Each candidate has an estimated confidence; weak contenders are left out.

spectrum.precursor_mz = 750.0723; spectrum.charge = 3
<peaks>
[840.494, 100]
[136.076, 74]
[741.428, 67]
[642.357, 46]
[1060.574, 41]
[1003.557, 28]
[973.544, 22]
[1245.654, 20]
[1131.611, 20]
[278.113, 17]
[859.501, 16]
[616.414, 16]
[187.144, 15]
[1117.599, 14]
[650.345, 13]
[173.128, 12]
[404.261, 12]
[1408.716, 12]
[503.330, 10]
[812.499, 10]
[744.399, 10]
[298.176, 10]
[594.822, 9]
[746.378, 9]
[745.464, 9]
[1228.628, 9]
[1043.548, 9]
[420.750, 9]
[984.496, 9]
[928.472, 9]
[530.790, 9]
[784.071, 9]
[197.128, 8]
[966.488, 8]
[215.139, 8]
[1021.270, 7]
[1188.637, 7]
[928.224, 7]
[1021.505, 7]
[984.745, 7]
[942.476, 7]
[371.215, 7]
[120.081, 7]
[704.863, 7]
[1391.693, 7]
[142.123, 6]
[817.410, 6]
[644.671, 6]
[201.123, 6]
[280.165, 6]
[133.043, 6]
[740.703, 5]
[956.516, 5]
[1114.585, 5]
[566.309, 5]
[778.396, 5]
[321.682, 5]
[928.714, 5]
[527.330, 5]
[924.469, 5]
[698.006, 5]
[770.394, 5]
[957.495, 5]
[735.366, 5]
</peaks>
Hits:
1) [Carbamidomethyl]-SRIIDVVYNASNNELVRTK (confidence 60%)
2) something unlisted (confidence 40%)
Neutral mass: 2247.195 Da
Peak assignments:
136.076 immonium Y
278.113 internal-YN
321.682 b5++
371.215 b6++
404.261 y3+
420.750 b7++
503.330 y4+
527.330 b4+
530.790 y9++
566.309 y10++
594.822 b10++
616.414 y5+
642.357 b5+
704.863 y12++
741.428 b6+
744.399 p-NH3+++
745.464 y6+
812.499 a7+
840.494 b7+
859.501 y7+
956.516 y8-NH3+
973.544 y8+
1003.557 b8+
1043.548 y9-NH3+
1060.574 y9+
1114.585 y10-NH3+
1117.599 b9+
1131.611 y10+
1188.637 b10+
1228.628 y11-NH3+
1245.654 y11+
1391.693 y12-NH3+
1408.716 y12+

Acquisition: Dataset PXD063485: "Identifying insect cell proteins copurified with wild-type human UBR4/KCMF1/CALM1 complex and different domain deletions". Material from Trichoplusia ni was analysed. Proteins were digested with trypsin. Run on Orbitrap Exploris 480, fragmented with HCD.